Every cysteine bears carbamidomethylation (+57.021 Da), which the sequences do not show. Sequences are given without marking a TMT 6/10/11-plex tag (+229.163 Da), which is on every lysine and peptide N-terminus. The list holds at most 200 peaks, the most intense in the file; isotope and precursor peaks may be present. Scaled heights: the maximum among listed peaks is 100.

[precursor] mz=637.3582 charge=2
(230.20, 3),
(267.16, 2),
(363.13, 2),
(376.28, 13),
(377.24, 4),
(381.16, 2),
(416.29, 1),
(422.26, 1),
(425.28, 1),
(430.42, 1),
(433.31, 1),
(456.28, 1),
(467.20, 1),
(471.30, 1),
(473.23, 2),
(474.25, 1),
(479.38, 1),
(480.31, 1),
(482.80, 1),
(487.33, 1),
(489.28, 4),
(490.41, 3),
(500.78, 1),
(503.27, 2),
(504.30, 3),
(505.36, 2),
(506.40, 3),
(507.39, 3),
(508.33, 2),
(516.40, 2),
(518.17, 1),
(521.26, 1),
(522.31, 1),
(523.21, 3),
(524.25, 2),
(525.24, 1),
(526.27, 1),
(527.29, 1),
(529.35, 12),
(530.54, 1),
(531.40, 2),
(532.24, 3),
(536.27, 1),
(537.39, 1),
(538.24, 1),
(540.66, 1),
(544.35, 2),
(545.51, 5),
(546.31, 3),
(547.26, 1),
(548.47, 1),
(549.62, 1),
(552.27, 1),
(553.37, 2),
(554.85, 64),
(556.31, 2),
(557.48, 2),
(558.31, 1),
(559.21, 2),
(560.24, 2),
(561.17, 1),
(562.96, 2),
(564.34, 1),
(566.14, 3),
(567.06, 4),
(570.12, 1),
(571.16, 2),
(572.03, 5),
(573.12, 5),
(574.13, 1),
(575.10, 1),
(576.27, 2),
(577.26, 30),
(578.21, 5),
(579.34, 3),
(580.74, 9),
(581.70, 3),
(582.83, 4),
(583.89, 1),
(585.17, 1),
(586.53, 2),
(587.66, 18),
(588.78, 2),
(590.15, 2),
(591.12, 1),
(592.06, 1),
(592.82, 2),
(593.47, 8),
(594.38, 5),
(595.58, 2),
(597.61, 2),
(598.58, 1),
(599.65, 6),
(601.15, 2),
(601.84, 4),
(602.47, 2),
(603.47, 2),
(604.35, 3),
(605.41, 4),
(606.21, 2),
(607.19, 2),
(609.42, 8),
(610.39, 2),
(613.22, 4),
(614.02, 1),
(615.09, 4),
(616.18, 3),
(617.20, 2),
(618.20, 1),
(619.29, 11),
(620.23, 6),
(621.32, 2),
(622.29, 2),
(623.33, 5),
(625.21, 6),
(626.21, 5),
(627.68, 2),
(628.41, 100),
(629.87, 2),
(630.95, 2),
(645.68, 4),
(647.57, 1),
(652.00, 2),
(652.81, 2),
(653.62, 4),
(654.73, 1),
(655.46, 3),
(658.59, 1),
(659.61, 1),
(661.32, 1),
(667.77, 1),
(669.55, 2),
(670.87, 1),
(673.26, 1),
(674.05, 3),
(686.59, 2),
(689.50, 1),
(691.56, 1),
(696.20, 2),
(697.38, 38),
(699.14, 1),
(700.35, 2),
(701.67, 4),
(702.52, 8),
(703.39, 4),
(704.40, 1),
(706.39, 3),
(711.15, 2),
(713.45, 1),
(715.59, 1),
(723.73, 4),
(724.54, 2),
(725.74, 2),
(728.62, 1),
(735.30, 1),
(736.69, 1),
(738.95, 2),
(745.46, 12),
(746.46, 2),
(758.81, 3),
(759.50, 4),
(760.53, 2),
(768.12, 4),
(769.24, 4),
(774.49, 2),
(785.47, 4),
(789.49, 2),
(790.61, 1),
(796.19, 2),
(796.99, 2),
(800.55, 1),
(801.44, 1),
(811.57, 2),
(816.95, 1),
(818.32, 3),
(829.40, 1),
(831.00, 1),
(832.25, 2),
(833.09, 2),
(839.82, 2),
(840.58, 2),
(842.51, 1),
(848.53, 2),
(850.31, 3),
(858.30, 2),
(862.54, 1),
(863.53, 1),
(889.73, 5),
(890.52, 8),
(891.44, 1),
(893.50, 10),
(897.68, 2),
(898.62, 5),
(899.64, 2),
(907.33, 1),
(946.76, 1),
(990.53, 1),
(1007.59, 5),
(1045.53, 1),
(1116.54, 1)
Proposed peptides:
- WLPAPVNTF - 95%
PTMs: only the fixed ones; Precursor error: -4.0 ppm; Share of listed intensity explained: 31%; Bonds covered: 4 of 8; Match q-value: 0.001; Precursor neutral mass: 1272.702 Da
Identified fragments: 628.41 prec-H2O++, 697.38 b4+, 577.26 y5+, 745.46 y7+, 529.35 b2+, 893.50 b6+, 609.42 b3-NH3+, 578.21 y5+ isotope, 1007.59 b7+, 610.39 b3-NH3+ isotope, 559.21 y5-H2O+, 381.16 y3+, 746.46 y7+ isotope, 530.54 b2+ isotope

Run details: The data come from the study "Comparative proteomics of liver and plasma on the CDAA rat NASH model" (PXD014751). The sample was sourced from Rattus norvegicus. Experimental condition: strain: Han Wistar (RjHan:WI); time: 12 weeks on diet; diet: CDAA and CSAA animals mixed in one TMT plex. The digesting enzyme was trypsin. The fragmentation method was CID, and the measurements were made on Orbitrap Fusion Lumos. Fragments were measured at unit resolution, so match them within 0.5 m/z.